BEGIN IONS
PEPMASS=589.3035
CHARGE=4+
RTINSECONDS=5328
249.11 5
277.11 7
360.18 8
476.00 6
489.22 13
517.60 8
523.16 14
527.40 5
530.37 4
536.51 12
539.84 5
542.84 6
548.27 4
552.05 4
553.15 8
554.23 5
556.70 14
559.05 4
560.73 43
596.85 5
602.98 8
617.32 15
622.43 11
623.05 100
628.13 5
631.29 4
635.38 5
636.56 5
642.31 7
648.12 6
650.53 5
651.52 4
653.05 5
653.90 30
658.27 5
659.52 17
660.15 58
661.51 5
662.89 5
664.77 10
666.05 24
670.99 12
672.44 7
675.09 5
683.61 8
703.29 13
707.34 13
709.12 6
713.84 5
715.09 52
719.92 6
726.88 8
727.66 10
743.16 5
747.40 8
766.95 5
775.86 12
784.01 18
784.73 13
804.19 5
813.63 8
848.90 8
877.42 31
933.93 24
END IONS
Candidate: DPFELGENFNLKHYLRAYK
Probability correct: 99%
Calculated mass: 2353.1855 Da
Precursor mass error: -0.3 ppm
Matched intensity: 42%
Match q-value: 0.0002
Precursor neutral mass: 2353.185 Da
Order not fixed by the main ion series: F9-K12, L15-K19
Peak labels:
y5+ 650.53
y6+ 813.63
y11++ 726.88
y12++ 784.01
y12+++ 523.16
y13++ 848.90
y14++ 877.42
y15++ 933.93
y15+++ 623.05
y16+++ 666.05
y17+++ 715.09
y18+++ 747.40
b3+ 360.18
b4+ 489.22
b12++ 703.29

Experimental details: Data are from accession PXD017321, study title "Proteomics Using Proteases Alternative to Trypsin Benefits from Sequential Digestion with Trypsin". In terms of species, the sample is from Schizosaccharomyces pombe OY26. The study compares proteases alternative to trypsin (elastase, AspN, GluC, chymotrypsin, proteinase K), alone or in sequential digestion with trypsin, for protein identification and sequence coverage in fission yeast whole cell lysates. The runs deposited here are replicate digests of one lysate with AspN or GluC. Sample conditions: strain: oy26; material: whole cell lysate; extract: in-gel digest with AspN. Peptides were generated by digestion with Asp-N. Mass spectrometer: LTQ Orbitrap Elite. Fragmentation method: CID. Fragment m/z values are accurate only to about 0.5.